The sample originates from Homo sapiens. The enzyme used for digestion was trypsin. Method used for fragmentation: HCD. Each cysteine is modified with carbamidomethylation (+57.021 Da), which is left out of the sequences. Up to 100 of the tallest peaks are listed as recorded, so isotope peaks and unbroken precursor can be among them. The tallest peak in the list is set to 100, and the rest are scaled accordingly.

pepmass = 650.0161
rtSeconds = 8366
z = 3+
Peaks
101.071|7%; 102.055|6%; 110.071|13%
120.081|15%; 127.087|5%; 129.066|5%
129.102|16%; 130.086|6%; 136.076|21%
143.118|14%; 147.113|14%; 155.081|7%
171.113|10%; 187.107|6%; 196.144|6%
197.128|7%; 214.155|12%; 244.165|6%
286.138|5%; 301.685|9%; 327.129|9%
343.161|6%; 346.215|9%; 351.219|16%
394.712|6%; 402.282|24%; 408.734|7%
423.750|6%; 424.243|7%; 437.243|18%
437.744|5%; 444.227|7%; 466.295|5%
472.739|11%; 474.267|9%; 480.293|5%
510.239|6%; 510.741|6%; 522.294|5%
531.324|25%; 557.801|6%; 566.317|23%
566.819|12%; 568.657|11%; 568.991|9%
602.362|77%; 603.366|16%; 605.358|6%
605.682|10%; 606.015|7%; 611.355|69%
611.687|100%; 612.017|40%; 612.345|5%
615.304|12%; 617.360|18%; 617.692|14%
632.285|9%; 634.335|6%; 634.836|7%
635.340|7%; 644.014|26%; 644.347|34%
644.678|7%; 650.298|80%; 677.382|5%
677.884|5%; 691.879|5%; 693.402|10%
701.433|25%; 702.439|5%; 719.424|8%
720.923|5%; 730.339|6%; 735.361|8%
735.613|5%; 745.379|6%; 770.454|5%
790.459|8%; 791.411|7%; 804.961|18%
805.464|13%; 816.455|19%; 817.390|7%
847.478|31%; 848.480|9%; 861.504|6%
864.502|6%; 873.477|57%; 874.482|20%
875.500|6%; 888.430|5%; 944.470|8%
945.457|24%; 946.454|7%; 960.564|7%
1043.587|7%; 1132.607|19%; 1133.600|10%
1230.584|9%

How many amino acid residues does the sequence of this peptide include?
Peptide length = 18 residues.

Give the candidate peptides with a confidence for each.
{"QIS[Phospho]VRGLAGLGDVAEVRK": 0.98}

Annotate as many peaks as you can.
602.362	y5
873.477	y8
644.347	parent-17^3+
644.014	parent-18^3+
701.433	y6
531.324	y4
402.282	y3
945.457	b9-17
874.482	y8 M+1
816.455	y7
437.243	y8^2+
617.360	parent-98^3+
804.961	y16-98^2+
351.219	y6^2+
129.102	y1-18
603.366	y5 M+1
617.692	parent-98^3+ M+1
143.118	GL-28 internal
147.113	y1
805.464	y16-98^2+ M+1
615.304	b12-18^2+
214.155	a2
472.739	b9-18^2+
171.113	GL internal
301.685	y5^2+
1230.584	b12-17
944.470	b9-18
444.227	b8-18^2+
946.454	b9-17 M+1
101.071	a1
408.734	y7^2+
1043.587	y10
817.390	b7-17
644.678	parent-17^3+ M+1
557.801	b11-18^2+
130.086	y1-17
102.055	imm. E
864.502	b9-98
343.161	GLGD internal
605.358	y12-18^2+
861.504	y17-98^2+
522.294	y10^2+
702.439	y6 M+1
888.430	b8-17
286.138	LGD internal
437.744	y8^2+ M+1
770.454	y15^2+
129.066	AG internal
720.923	y14^2+

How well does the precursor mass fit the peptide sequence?
Calculated m/z 650.0174 implies an error of -2.0 ppm.